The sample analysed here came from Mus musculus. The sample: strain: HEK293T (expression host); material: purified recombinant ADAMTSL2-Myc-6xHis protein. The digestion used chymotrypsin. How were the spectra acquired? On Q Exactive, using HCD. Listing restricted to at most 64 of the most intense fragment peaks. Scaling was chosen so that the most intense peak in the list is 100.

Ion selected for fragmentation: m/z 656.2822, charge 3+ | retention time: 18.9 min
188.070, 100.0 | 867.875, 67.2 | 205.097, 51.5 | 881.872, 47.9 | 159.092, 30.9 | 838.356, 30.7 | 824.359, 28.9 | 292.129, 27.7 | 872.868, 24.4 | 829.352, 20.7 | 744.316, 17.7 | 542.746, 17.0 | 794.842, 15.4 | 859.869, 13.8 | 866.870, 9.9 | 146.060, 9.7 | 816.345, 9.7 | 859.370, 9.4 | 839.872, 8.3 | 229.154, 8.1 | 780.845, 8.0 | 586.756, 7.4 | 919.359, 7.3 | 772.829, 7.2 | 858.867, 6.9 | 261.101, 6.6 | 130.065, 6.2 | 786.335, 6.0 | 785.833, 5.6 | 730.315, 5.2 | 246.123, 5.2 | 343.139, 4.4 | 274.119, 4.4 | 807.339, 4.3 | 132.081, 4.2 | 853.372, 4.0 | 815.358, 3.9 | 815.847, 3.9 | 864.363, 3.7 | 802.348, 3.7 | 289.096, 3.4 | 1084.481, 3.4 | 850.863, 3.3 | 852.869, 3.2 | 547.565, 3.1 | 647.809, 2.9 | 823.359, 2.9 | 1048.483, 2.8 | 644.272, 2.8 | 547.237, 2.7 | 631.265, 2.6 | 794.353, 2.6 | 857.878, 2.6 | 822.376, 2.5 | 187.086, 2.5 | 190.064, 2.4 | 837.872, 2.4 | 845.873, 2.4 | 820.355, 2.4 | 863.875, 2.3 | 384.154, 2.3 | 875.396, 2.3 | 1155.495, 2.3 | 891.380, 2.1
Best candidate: [Carbamidomethyl]-C[Carbamidomethyl]AGREC[Carbamidomethyl]QPRWETSSW
Match probability: 90%
Mods: carbamidomethylation on the N-terminus, carbamidomethylation on C1 and carbamidomethylation on C6; Molecular formula: C81H119N27O27S2; Calculated mass: 1965.8210 Da; Error: +1.9 ppm; Cleavages seen: 9 of 14; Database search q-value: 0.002; Protein match: ADAMTS-like protein 2 (Adamtsl2, Q7TSK7); Position in protein: 623-637; Observed mass: 1965.825 Da
Marked peaks: 205.097 y1, 292.129 y2, 1048.483 y8, 839.872 y13^2+, 875.396 y14^2+, 289.096 b2, 631.265 b5, 919.359 b7, 586.756 b9^2+, 744.316 b11^2+, 794.842 b12^2+, 838.356 b13^2+, 881.872 b14^2+, 187.086 y1-18, 274.119 y2-18, 866.870 y14-17^2+, 785.833 b12-18^2+, 829.352 b13-18^2+, 872.868 b14-18^2+, 190.064 a1, 261.101 a2, 159.092 immonium W, 786.335 b12-18^2+ isotope